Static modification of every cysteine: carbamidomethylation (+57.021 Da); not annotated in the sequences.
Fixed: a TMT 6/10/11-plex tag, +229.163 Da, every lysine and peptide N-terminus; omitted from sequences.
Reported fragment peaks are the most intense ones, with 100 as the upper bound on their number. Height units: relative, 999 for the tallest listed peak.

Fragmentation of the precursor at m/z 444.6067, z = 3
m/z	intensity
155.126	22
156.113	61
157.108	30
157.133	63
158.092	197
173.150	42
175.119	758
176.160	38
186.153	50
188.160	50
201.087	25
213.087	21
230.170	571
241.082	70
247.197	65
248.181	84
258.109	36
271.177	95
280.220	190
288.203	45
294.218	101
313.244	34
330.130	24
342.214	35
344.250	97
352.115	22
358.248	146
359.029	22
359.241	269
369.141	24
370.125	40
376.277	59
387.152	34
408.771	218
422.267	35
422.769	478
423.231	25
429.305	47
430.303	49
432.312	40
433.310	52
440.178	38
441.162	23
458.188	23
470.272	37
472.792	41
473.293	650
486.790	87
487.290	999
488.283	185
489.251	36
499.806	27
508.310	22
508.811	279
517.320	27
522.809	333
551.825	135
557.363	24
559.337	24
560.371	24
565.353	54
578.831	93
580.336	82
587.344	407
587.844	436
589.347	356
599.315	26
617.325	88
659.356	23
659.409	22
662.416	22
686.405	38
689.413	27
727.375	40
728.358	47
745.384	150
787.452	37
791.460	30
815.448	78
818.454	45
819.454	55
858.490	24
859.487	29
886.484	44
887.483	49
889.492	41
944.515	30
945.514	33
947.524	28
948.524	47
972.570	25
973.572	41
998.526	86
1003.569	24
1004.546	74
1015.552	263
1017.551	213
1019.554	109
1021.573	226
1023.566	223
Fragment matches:
- 157.108: y(1)-H2O+
- 158.092: y(1)-NH3+
- 175.119: y(1)+
- 230.170: tag ion
- 271.177: y(2)-NH3+
- 288.203: y(2)+
- 294.218: b(1)++
- 330.130: internal EEA
- 342.214: y(3)-NH3+
- 358.248: b(2)++
- 359.241: y(3)+
- 369.141: internal QEE-H2O
- 387.152: internal QEE
- 422.769: b(3)++
- 458.188: internal QEEA
- 470.272: y(4)-H2O+
- 487.290: b(4)++
- 488.283: y(4)+
- 522.809: b(5)++
- 599.315: y(5)-H2O+
- 617.325: y(5)+
- 727.375: y(6)-H2O+
- 728.358: y(6)-NH3+
- 745.384: y(6)+
- 973.572: b(4)+
Possible identities:
1. KQEEALR [secure, 99%]
Mods: only the fixed ones
Theoretical neutral mass: 1330.7974 Da
Precursor error: +0.6 ppm
Bonds covered: 6 of 6
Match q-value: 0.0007
Taxon: Rattus norvegicus
Measured neutral mass: 1330.798 Da

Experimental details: This one is from Rattus norvegicus. The sample: material: whole brain. Proteins were subjected to digestion with trypsin. Fragmentation: HCD; instrument: Orbitrap Fusion.